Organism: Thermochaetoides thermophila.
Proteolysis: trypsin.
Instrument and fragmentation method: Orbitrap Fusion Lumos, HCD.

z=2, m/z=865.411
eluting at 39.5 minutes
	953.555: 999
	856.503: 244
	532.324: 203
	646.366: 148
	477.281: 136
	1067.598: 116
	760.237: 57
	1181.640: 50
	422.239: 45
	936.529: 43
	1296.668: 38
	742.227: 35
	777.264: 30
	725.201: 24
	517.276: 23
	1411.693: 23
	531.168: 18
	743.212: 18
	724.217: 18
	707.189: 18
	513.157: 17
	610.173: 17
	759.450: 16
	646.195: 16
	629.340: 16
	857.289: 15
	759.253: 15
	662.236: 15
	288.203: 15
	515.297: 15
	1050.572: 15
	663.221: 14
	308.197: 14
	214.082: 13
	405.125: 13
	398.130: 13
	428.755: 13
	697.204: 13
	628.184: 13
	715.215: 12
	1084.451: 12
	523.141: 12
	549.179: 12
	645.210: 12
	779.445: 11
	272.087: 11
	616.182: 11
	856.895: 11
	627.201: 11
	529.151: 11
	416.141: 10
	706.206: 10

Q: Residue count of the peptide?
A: It contains 16 residues.

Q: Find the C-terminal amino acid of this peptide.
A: Residue: arginine (R).

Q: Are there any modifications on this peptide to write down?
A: No, nothing to report.

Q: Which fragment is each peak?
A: y8 953.555; y7 856.503; y4 532.324; y5 646.366; y8²⁺ 477.281; y9 1067.598; b8-NH3 760.237; y10 1181.640; internal NPPI 422.239; y8-NH3 936.529; y11 1296.668; b8 777.264; y12 1411.693; b6-H2O 531.168; y6 759.450; b7-NH3 646.195; y5-NH3 629.340; b9-NH3 857.289; b8-H2O 759.253; y2 288.203; y4-NH3 515.297; y9-NH3 1050.572; b7 663.221; internal PPI 308.197; b3-H2O 214.082; internal SSDD 405.125; b11 1084.451; b6 549.179; b7-H2O 645.210; prec-NH3²⁺ 856.895; b5-H2O 416.141

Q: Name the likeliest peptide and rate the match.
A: GSSSDDNNPPINPFIR 0.99